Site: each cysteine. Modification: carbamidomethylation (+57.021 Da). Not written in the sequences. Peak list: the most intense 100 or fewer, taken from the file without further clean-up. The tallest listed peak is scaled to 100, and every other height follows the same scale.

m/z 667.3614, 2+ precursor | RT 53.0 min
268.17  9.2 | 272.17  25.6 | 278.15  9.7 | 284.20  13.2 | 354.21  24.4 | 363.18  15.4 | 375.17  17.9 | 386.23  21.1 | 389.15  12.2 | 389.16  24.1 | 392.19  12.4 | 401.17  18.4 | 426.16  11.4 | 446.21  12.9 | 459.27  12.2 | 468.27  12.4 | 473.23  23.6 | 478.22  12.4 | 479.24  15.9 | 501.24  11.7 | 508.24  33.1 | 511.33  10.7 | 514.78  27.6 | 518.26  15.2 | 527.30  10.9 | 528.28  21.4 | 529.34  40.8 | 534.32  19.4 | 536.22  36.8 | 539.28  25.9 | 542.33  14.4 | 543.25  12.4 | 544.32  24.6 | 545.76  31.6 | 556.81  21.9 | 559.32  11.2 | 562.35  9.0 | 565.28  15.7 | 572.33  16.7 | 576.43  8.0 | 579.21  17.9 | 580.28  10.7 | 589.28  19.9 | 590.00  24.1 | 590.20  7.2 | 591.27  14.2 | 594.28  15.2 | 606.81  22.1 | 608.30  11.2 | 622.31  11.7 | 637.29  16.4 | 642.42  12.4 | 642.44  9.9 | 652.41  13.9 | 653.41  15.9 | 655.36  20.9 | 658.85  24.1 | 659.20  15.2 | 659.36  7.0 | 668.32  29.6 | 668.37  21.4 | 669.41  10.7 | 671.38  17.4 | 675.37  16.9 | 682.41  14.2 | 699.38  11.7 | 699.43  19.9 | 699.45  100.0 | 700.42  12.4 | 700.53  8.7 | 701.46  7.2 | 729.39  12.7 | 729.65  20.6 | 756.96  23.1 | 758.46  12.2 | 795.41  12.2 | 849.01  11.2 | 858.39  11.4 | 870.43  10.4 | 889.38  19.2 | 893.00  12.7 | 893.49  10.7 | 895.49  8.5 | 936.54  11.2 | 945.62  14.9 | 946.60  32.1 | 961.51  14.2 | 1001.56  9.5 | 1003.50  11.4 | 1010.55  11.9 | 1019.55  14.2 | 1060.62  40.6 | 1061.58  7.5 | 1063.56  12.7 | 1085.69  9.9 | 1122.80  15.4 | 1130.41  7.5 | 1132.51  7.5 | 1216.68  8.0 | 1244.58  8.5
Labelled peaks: 529.34 -> y5; 642.42 -> y6; 699.43 -> y7; 1060.62 -> y10; 389.15 -> b3; 536.22 -> b4; 511.33 -> y5-18; 682.41 -> y7-17; 658.85 -> precursor-17(2+)
Candidates, best first: {"SWDFVGLPLTAK": "good"}
PTMs: none
Molecular formula: C64H96N14O17
Precursor error: +0.3 ppm
Backbone bonds with an ion: 6 of 11
Residues the ladder does not order: S1-W2, P8-K12

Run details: The sample originates from Arabidopsis thaliana. Conditions of this sample: material: seedlings; time: 10 days; extract: anti-GFP immunoprecipitation. Enzyme used for proteolysis: trypsin. MS2 spectra: CID, acquired on timsTOF Pro.